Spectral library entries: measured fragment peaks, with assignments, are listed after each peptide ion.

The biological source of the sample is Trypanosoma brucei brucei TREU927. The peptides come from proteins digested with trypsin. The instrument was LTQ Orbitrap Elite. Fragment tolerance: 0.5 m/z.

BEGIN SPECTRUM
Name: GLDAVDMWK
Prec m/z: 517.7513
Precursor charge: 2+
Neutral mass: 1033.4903
# mz|Intensity|Ion
171.10|26.4|b2
175.04|19.4|
212.10|5.7|
247.15|6.5|
267.94|8.3|
271.19|5.7|
272.17|8.9|
276.24|5.4|
285.09|27.9|
286.09|28.0|b3
329.15|11.5|a4
333.15|15.3|y2
343.25|10.8|
357.19|25.8|b4
398.27|8.9|
399.32|5.3|
401.26|14.0|
402.32|42.4|
403.26|7.1|
407.33|5.5|
428.30|7.4|a5
432.75|14.5|y7++
438.35|6.5|b5-H2O
443.57|12.6|
456.16|38.9|b5
460.78|7.4|
464.21|29.4|y3
472.59|5.4|
482.08|10.1|
489.35|5.7|y8++
490.32|7.4|
499.16|33.2|
500.22|42.2|
501.31|8.3|
503.78|6.0|
505.19|20.4|
506.32|8.4|
508.00|15.5|
508.93|48.5|precursor-H2O++
532.51|18.2|
549.38|6.1|
569.05|8.0|
569.84|8.0|
571.42|6.0|
579.24|55.1|y4
580.16|9.2|y4 iso1
599.14|17.7|
635.41|9.1|
636.29|6.1|
656.06|5.4|
657.15|5.5|
668.19|18.1|
669.03|6.1|
676.20|6.2|
678.40|58.1|y5
679.37|13.2|y5 iso1
702.40|7.4|b7
710.10|5.6|
748.59|25.3|
749.41|38.8|y6
750.46|8.4|y6 iso1
864.41|100.0|y7
865.41|22.2|y7 iso1
888.30|15.5|b8
END SPECTRUM
Match confidence: secure